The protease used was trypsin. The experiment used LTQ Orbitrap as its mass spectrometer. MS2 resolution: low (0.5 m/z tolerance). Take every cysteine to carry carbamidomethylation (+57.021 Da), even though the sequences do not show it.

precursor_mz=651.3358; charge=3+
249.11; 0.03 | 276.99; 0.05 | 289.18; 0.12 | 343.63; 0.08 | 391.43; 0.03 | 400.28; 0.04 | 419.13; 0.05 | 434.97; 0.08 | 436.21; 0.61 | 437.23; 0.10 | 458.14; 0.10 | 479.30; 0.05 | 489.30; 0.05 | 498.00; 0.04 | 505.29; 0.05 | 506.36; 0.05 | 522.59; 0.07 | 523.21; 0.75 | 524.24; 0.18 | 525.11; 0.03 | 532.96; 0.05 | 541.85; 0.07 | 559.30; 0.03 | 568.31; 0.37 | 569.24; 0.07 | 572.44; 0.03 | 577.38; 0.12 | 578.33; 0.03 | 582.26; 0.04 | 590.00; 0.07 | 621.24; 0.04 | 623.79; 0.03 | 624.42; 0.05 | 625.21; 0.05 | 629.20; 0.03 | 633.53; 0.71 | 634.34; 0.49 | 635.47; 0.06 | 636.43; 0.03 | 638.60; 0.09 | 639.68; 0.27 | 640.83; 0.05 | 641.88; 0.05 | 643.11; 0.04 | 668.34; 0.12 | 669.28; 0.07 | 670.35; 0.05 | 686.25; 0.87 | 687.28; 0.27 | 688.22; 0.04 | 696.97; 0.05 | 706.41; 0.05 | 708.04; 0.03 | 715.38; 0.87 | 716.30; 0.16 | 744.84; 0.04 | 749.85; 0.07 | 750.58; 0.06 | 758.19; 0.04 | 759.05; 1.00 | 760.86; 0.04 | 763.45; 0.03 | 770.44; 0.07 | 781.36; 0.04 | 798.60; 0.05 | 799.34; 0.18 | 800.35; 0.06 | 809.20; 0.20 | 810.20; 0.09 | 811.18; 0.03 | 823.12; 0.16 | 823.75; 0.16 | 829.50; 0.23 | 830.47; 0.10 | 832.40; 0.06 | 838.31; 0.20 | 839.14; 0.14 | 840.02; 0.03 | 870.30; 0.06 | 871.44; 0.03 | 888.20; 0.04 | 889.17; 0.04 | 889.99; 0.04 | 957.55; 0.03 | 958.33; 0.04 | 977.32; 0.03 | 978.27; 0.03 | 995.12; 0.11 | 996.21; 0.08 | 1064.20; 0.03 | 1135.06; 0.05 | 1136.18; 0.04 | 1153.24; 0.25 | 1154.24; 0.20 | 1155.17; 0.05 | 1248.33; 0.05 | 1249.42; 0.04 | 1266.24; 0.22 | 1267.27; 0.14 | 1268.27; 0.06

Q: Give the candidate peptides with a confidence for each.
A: YIGTFGGLSVSALYSFNR
Match confidence: 99%

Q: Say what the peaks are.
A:
mz,ion
249.11,a2
276.99,b2
289.18,y2
434.97,b4
436.21,y3
437.23,y3 M+1
523.21,y4
524.24,y4 M+1
568.31,b12-18^2
577.38,b12^2
582.26,b5
621.24,b6-18
633.53,b13^2
668.34,y5-18 or a7
686.25,y5
687.28,y5 M+1
715.38,b14^2
759.05,b15^2
799.34,y6
800.35,y6 M+1
809.20,b8
829.50,y16-18^2
838.31,y16^2
870.30,y7
871.44,y7 M+1
957.55,y8

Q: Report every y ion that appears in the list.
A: y2, y3, y4, y5, y6, y7, y8 and y16.

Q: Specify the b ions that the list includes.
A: b2, b4, b5, b8, b12, b13, b14 and b15.

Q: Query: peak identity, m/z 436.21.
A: It is y3 at m/z 436.21: the last 3 residues (FNR), charge 1+.

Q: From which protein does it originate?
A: Outer membrane porin protein (R38712_02872, A0ABM9IP99, Ralstonia pickettii), residues 158 to 175 (other genes whose proteins hold it: 1).